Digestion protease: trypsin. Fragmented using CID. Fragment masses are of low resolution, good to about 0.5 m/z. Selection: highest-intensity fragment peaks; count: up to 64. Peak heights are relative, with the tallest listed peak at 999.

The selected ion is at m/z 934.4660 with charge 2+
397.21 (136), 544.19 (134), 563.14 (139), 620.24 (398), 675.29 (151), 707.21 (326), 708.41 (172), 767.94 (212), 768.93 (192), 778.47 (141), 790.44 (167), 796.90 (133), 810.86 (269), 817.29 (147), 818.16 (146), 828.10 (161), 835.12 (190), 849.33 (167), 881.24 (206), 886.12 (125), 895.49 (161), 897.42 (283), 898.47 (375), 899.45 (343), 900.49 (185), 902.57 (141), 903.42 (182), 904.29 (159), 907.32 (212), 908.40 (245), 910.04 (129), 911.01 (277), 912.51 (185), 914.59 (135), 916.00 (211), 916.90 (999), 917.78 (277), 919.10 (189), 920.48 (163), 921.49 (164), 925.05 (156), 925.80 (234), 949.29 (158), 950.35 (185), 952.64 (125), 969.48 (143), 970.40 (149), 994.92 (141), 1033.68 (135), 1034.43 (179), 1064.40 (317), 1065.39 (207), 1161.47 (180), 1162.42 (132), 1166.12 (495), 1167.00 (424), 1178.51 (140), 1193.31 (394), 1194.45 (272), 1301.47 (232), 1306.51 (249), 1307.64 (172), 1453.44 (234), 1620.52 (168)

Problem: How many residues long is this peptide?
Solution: Peptide length = 17 residues.

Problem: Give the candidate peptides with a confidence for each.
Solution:
  SLTIFIEDNQSGSEVTK: 0.99

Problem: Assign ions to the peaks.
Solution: 397.21 (b4-18); 544.19 (b5-18); 563.14 (y5); 620.24 (y6); 675.29 (b6); 707.21 (y7); 817.29 (y8-18); 949.29 (y9); 1064.40 (y10); 1065.39 (y10 isotope); 1161.47 (b10); 1162.42 (b10 isotope); 1193.31 (y11); 1194.45 (y11 isotope); 1306.51 (y12); 1307.64 (y12 isotope); 1453.44 (y13); 1620.52 (b15)

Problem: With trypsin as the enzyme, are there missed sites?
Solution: Count: 0.

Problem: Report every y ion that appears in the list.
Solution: y5, y6, y7, y9, y10, y11, y12 and y13.